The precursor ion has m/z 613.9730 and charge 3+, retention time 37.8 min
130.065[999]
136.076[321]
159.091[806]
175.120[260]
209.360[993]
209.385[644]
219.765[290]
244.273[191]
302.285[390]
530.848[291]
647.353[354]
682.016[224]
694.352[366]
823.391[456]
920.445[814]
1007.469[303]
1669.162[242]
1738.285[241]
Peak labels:
ion	m/z
y1 +R	175.120
y5	694.352
y6 +E	823.391
y8 +SP	1007.469
b5	647.353
b7 +WS	920.445
imm. Y	136.076
imm. W	159.091
Rank 1: RLETFWSPEENYIR
Confidence: 90%
Chemical formula: C84H122N22O25 | Precursor mass error: +1.1 ppm | Share of listed intensity explained: 45% | Bond coverage: 6 of 13 | Measured neutral mass: 1838.897 Da | Order not shown by the fragments: R1-F5, E10-I13

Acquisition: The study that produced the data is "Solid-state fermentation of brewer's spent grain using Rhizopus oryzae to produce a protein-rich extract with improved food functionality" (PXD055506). Species listed for the study: Hordeum vulgare and Rhizopus arrhizus. Recorded for this sample: treatment: solid-state fermentation with Rhizopus oryzae; material: brewer's spent grain. Digestion enzyme: trypsin. Note that the data were acquired on Q Exactive HF with HCD fragmentation.